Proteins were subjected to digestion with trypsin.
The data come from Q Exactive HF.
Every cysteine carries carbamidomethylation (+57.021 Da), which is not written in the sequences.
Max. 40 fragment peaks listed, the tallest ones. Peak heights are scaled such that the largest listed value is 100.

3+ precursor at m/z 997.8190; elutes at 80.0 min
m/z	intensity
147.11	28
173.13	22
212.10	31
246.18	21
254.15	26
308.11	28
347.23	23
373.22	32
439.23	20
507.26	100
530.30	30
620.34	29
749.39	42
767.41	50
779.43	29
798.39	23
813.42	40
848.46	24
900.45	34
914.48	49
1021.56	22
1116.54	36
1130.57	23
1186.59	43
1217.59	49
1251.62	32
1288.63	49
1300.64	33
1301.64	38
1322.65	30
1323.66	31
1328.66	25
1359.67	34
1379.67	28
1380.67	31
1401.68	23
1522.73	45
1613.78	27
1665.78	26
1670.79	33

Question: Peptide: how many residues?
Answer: 29 amino acid residues.

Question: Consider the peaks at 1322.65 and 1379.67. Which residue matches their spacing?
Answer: Delta = 57.02; match: glycine (G) (residue mass 57.02).

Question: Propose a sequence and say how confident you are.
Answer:
  LSHTGPGVVSMANAGPNTNGSQFFICTVK - 0.99

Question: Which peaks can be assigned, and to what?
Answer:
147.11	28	y1
173.13	22	a2
212.10	31	internal-PN
246.18	21	y2
254.15	26	internal-PGV
308.11	28	none
347.23	23	y3
373.22	32	none
439.23	20	b4
507.26	100	y4
530.30	30	none
620.34	29	y5
749.39	42	b8
767.41	50	y6
779.43	29	none
798.39	23	y14-17^2+
813.42	40	none
848.46	24	b9
900.45	34	none
914.48	49	y7
1021.56	22	none
1116.54	36	none
1130.57	23	none
1186.59	43	y10
1217.59	49	none
1251.62	32	b13
1288.63	49	none
1300.64	33	y11
1301.64	38	y11 13C
1322.65	30	b14
1323.66	31	b14 13C
1328.66	25	none
1359.67	34	none
1379.67	28	b15
1380.67	31	b15 13C
1401.68	23	y12
1522.73	45	none
1613.78	27	none
1665.78	26	none
1670.79	33	none